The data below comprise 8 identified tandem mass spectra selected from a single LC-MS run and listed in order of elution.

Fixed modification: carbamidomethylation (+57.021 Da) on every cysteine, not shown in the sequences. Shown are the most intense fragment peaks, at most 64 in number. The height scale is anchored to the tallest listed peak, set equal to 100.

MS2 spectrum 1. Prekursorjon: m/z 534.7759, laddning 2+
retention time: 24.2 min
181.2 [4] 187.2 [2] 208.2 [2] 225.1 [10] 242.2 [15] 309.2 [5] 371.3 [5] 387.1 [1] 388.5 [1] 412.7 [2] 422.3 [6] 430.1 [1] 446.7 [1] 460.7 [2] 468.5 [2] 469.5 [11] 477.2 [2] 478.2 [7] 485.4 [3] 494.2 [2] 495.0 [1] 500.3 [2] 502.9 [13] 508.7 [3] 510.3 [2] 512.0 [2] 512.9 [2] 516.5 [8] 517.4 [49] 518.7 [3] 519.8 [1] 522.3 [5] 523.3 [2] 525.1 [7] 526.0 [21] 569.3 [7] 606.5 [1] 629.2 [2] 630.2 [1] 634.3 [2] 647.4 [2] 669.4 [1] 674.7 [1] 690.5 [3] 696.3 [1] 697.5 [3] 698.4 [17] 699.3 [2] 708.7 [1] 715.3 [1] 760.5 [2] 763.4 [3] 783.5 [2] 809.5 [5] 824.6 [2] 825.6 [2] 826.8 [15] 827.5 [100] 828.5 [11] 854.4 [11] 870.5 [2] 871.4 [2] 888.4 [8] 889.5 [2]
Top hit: LQEEM(ox)LQR(+6) [almost certain]
Modifications: oxidation on M5 and a heavy SILAC label on R8; Protein match: Vimentin (Vim, P20152)
Fragment assignments:
  181.2 y1
  225.1 b2-NH3
  242.2 b2
  309.2 y2
  371.3 b3
  422.3 y3
  469.5 y7-H2O 2+
  478.2 y7 2+
  500.3 b4
  526.0 precursor-H2O 2+
  569.3 y4
  647.4 b5
  698.4 y5
  699.3 y5 isotope
  760.5 b6
  809.5 y6-H2O
  827.5 y6
  828.5 y6 isotope
  871.4 b7-NH3
  888.4 b7
  889.5 b7 isotope

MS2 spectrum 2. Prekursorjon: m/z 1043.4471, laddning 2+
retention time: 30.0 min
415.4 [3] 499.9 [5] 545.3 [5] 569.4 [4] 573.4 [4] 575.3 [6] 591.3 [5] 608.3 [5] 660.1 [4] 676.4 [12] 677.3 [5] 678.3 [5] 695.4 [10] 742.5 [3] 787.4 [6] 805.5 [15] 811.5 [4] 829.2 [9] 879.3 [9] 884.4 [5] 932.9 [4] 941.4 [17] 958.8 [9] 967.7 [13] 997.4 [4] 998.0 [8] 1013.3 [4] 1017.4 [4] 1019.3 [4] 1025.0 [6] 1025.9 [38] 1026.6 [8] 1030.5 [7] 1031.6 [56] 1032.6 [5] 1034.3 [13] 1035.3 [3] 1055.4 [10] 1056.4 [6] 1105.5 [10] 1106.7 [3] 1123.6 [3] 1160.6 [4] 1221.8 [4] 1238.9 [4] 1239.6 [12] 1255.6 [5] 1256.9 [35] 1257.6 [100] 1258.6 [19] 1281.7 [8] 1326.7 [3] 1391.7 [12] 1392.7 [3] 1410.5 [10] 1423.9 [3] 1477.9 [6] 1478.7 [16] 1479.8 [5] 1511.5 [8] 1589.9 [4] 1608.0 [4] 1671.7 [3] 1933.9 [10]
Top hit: GFNCESK(+6)PEPEETCFDK(+6) [almost certain]
Modifications: a heavy SILAC label on K7 and a heavy SILAC label on K17; Protein match: Fibronectin (Fn1, P11276)
Fragment assignments:
  415.4 y3
  575.3 y4
  591.3 b5-NH3
  608.3 b5
  676.4 y5
  678.3 b6-NH3
  695.4 b6
  787.4 y6-H2O
  805.5 y6
  811.5 b7-H2O
  829.2 b7
  884.4 y14 2+
  941.4 y15 2+
  967.7 b16 2+
  1031.6 y8
  1032.6 y8 isotope
  1034.3 precursor-H2O 2+
  1055.4 b9
  1056.4 b9 isotope
  1160.6 y9
  1239.6 y10-H2O
  1257.6 y10
  1258.6 y10 isotope
  1281.7 b11
  1391.7 y11
  1410.5 b12
  1478.7 y12
  1479.8 y12 isotope
  1511.5 b13
  1589.9 y13-H2O
  1671.7 b14
  1933.9 b16

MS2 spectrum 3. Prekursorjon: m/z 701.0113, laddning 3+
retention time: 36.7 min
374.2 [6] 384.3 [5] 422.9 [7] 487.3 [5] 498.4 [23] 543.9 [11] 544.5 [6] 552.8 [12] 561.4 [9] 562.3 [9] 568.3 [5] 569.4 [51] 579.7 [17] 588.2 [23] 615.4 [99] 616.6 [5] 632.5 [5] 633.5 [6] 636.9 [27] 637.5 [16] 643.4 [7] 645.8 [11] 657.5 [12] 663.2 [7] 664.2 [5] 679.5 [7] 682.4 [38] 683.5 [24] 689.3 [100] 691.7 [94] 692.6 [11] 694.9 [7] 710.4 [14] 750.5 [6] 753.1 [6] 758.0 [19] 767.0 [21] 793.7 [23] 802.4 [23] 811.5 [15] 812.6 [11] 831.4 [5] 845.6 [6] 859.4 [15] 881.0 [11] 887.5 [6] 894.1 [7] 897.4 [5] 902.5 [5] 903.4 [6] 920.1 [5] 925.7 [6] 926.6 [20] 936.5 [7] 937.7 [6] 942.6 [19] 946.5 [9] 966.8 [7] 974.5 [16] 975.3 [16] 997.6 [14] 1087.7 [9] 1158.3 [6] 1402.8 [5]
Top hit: QAQQER(+6)DELADEIANSSGK(+6) [almost certain]
Modifications: a heavy SILAC label on R6 and a heavy SILAC label on K19; Protein match: Myosin-9 (Myh9, Q8VDD5)
Fragment assignments:
  374.2 b6 2+
  384.3 y4
  498.4 y5
  552.8 b9 2+
  568.3 b5-NH3
  569.4 y6
  588.2 b10 2+
  636.9 b11-H2O 2+
  645.8 b11 2+
  682.4 y7
  710.4 b12 2+
  758.0 b13-H2O 2+
  767.0 b13 2+
  793.7 b14-H2O 2+
  802.4 b14 2+
  811.5 y8
  859.4 b15 2+
  887.5 y16 2+
  894.1 b16-H2O 2+
  926.6 y9
  942.6 y17-H2O 2+
  946.5 b17 2+
  974.5 b8-NH3
  975.3 b18 2+
  997.6 y10

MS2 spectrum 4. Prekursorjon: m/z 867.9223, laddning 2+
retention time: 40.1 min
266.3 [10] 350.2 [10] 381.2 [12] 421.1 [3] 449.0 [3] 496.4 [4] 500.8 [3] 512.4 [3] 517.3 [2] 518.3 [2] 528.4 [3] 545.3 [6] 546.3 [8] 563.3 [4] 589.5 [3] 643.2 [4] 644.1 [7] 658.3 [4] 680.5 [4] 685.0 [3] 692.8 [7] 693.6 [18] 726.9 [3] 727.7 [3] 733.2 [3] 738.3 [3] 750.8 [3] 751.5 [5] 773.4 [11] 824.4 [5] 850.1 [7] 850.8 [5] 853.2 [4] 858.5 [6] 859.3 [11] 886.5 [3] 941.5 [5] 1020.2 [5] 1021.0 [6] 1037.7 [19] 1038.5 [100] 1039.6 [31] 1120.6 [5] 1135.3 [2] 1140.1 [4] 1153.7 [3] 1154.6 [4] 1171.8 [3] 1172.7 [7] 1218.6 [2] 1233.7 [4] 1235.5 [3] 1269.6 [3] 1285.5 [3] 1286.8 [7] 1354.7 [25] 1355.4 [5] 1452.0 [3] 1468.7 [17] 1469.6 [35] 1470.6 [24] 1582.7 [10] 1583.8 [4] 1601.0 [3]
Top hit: SFDVNK(+6)PGCEVDDLK(+6) [almost certain]
Modifications: a heavy SILAC label on K6 and a heavy SILAC label on K15
Fragment assignments:
  266.3 y2
  350.2 b3
  381.2 y3
  496.4 y4
  545.3 b5-H2O
  546.3 b5-NH3
  563.3 b5
  644.1 y11 2+
  680.5 b6-NH3
  693.6 y12 2+
  859.3 precursor-H2O 2+
  941.5 y8
  1038.5 y9
  1039.6 y9 isotope
  1154.6 y10-H2O
  1172.7 y10
  1269.6 y11-NH3
  1286.8 y11
  1354.7 b12
  1469.6 b13
  1470.6 b13 isotope
  1582.7 b14
  1583.8 b14 isotope

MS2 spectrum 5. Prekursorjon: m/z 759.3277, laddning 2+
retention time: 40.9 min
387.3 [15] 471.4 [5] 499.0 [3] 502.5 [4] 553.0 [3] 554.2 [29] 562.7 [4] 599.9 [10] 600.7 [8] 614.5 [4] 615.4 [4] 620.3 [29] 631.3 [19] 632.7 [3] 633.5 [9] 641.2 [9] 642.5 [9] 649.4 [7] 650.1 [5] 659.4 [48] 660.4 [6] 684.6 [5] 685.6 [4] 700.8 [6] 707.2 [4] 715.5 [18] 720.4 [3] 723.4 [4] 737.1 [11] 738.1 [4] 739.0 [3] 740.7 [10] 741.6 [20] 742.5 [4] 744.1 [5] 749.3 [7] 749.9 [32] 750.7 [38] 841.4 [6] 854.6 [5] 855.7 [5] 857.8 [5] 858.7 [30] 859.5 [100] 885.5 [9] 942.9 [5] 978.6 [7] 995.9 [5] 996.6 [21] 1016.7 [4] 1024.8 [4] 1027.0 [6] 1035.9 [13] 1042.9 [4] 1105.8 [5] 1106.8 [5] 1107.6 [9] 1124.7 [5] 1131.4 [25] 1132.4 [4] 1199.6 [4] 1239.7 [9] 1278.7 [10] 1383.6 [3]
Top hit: FMDQHPEMDFSK(+6) [almost certain]
Modifications: a heavy SILAC label on K12; Protein match: Nuclear migration protein nudC (Nudc, O35685)
Fragment assignments:
  387.3 y3
  499.0 y8 2+
  502.5 y4
  615.4 y5-H2O
  620.3 y10 2+
  633.5 y5
  641.2 b5-H2O
  659.4 b5
  660.4 b5 isotope
  750.7 precursor-H2O 2+
  841.4 y7-H2O
  859.5 y7
  885.5 b7
  978.6 y8-H2O
  996.6 y8
  1107.6 y9-NH3
  1124.7 y9
  1131.4 b9
  1132.4 b9 isotope
  1239.7 y10
  1278.7 b10

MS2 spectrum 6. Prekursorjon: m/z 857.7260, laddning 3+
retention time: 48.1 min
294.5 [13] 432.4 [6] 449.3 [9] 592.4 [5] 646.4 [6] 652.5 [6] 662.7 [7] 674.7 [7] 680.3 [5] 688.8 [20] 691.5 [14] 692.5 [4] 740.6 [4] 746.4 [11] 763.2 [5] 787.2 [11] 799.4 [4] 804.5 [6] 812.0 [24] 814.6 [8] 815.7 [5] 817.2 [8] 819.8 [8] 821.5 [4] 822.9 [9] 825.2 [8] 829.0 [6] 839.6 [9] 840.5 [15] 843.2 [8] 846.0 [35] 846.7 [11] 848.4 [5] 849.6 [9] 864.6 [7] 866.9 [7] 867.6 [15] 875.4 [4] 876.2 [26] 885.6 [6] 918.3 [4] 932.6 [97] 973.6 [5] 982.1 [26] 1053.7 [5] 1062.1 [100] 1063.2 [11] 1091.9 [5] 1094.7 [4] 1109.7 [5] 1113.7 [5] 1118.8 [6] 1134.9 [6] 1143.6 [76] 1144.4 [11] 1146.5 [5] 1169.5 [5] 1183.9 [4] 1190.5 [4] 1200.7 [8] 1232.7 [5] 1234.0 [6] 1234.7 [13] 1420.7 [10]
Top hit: NGNYCVLQMDQSYK(+6)PDENEVR(+6) [almost certain]
Modifications: a heavy SILAC label on K14 and a heavy SILAC label on R21; Protein match: Bifunctional purine biosynthesis protein ATIC (Atic, Q9CWJ9)
Fragment assignments:
  449.3 b4
  652.5 y5
  688.8 y11 2+
  746.4 y12 2+
  787.2 b13 2+
  812.0 y13 2+
  819.8 y20 3+
  821.5 b7
  864.6 y7
  876.2 y14 2+
  932.6 y15 2+
  982.1 y16 2+
  1062.1 y17 2+
  1143.6 y18 2+
  1146.5 b19 2+
  1200.7 y19 2+

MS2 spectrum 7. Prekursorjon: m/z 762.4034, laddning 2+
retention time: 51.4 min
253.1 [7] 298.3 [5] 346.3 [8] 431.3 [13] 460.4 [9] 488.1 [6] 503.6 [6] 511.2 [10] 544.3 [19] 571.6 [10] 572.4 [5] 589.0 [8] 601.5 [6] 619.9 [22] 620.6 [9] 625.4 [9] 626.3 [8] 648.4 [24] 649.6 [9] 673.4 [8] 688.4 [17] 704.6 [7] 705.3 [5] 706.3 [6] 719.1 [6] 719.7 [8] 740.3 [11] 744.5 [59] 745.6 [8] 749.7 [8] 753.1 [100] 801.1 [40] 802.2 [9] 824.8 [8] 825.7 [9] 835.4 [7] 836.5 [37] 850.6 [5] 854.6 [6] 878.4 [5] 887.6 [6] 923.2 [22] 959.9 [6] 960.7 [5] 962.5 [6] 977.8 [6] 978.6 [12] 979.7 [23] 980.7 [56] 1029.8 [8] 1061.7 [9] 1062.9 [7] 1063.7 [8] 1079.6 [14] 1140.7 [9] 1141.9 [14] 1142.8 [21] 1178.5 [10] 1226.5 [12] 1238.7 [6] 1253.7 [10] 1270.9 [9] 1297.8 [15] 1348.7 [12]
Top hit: IIAFVGSPVEDNEK(+6) [almost certain]
Modifications: a heavy SILAC label on K14; Protein match: 26S proteasome non-ATPase regulatory subunit 4 (Psmd4, O35226)
Fragment assignments:
  298.3 b3
  511.2 y4
  544.3 b5
  601.5 b6
  688.4 b7
  753.1 precursor-H2O 2+
  836.5 y7
  923.2 y8
  962.5 y9-H2O
  980.7 y9
  1079.6 y10
  1226.5 y11
  1297.8 y12

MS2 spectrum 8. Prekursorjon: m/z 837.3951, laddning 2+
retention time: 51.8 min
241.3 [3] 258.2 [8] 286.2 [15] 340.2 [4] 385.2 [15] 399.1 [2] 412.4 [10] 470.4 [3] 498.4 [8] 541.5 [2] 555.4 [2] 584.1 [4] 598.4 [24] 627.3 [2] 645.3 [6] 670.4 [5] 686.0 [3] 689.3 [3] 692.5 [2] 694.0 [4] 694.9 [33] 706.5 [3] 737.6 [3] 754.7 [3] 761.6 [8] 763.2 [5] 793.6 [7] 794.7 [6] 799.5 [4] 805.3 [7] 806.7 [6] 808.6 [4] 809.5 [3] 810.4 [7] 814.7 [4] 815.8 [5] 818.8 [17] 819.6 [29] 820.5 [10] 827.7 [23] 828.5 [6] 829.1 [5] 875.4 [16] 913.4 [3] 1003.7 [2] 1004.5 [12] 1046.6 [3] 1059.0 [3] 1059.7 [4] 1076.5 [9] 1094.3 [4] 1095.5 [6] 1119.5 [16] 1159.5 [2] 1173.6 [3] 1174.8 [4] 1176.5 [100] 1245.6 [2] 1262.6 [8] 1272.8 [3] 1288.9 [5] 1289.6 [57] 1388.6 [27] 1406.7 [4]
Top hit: WVVIGDENYGEGSSR(+6) [almost certain]
Modifications: a heavy SILAC label on R15; Protein match: Aconitate hydratase, mitochondrial (Aco2, Q99KI0)
Fragment assignments:
  258.2 a2
  286.2 b2
  385.2 b3
  412.4 y4
  470.4 a4
  498.4 b4
  555.4 b5
  598.4 y6
  645.3 y12 2+
  670.4 b6
  694.9 y13 2+
  799.5 b7
  875.4 y8
  913.4 b8
  1004.5 y9
  1059.7 b9-NH3
  1076.5 b9
  1119.5 y10
  1159.5 y11-NH3
  1176.5 y11
  1245.6 b11-NH3
  1262.6 b11
  1289.6 y12
  1388.6 y13 or b13-H2O
  1406.7 b13

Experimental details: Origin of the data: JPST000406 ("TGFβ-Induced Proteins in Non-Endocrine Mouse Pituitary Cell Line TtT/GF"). The sample comes from Mus musculus. Proteins were cut into peptides with trypsin. Data were collected on LTQ Orbitrap. Expect fragment mass errors of up to 0.5 m/z.